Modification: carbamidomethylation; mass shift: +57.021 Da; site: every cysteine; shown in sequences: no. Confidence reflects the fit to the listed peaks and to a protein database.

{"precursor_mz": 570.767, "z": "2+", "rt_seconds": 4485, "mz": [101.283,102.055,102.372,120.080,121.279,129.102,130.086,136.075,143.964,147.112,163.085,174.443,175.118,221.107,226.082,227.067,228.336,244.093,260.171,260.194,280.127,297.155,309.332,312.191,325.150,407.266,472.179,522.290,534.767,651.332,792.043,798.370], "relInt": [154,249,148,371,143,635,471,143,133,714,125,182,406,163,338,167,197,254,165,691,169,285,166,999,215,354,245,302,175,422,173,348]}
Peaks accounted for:
147.112: y(1)
260.194: y(2)
407.266: y(3)
522.290: y(4)
651.332: y(5)
798.370: y(6)
244.093: b(2)
129.102: y(1)-H2O
130.086: y(1)-NH3
226.082: b(2)-H2O
227.067: b(2)-NH3
325.150: b(3)-H2O
472.179: b(4)-H2O
102.055: a(1)
120.080: F immonium
Top candidate: ENVM(ox)EDFLK (very strong, 99%)
PTMs: oxidation on M4 | Formula: C49H77N11O18S | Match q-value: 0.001 | Source protein: 6-phosphofructo-2-kinase/fructose-2,6-bisphosphatase 2 (PFKFB2, O60825) | Protein's organism: Homo sapiens | Precursor neutral mass: 1139.519 Da

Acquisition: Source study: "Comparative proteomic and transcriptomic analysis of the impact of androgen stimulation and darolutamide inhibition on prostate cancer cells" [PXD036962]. Source species: Homo sapiens. Sample details: strain: VCaP; material: prostate cancer cell line. Proteolysis: trypsin. Recorded with HCD fragmentation (instrument: Q Exactive Plus).